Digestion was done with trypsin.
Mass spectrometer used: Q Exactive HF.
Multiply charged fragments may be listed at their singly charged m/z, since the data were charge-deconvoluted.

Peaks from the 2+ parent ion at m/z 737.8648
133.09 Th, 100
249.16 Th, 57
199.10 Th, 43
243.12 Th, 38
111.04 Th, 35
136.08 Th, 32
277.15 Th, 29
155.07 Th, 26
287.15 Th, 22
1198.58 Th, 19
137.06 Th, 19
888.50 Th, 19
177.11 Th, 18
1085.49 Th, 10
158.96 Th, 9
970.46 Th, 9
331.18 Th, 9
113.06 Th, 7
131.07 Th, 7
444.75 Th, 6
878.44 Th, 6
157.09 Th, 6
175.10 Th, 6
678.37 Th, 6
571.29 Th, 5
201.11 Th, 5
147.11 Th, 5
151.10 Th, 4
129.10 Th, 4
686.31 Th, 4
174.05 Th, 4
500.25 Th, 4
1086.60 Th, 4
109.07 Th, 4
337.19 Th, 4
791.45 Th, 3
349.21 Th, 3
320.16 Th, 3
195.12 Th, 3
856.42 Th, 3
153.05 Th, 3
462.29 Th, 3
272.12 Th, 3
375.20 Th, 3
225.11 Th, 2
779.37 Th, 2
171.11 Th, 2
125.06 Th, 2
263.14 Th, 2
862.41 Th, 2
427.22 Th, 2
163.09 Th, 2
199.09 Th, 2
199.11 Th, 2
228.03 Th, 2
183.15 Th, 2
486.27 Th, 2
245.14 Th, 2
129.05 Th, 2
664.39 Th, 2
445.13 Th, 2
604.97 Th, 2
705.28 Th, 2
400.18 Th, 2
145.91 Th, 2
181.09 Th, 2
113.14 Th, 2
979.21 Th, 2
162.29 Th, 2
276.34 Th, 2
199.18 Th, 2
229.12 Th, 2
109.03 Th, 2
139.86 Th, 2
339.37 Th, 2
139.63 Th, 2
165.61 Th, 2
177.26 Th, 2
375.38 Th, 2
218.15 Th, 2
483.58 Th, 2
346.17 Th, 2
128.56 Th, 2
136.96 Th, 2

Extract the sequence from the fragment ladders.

Charge 2+ and m/z 737.8648 put the neutral mass of the precursor at 1473.715 Da.

y ladder, starting at 19.018 for water plus a proton, read from the C-terminus:
y1 147.11: +128.09 = K
y2 337.19: +190.08 = W(+3.99)
y3 500.25: +163.06 = Y
y4 571.29: +71.04 = A
y5 686.31: +115.02 = D
y7 856.42: +170.11 = a gap that may be A + V, or G + L/I (this step gives no order)
y8 970.46: +114.04 = N
y9 1085.49: +115.03 = D
y10 1198.58: +113.09 = L/I
From the end of the y ladder to the whole peptide (MH+): 276.14 = a gap that may be L/I + Y (this step gives no order)

Sequence with mass gaps: (276.14 Da)LDN(170.11 Da)DAYW[+3.9949]K. Read L as L or I.

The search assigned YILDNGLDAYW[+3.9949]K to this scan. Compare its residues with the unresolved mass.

276.14 Da is YI, whose residues add up to 276.147.
170.11 Da is GL, whose residues add up to 170.106.
Peptide mass: 1473.714 Da (calculated).

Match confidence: very likely
Matched peaks:
  147.11 y1
  337.19 y2
  500.25 y3
  571.29 y4
  686.31 y5
  856.42 y7
  970.46 y8
  1085.49 y9
  1198.58 y10
  277.15 b2
  129.10 y1-H2O
  320.16 y2-NH3
  249.16 a2
  400.18 internal-LDNG
  136.08 immonium Y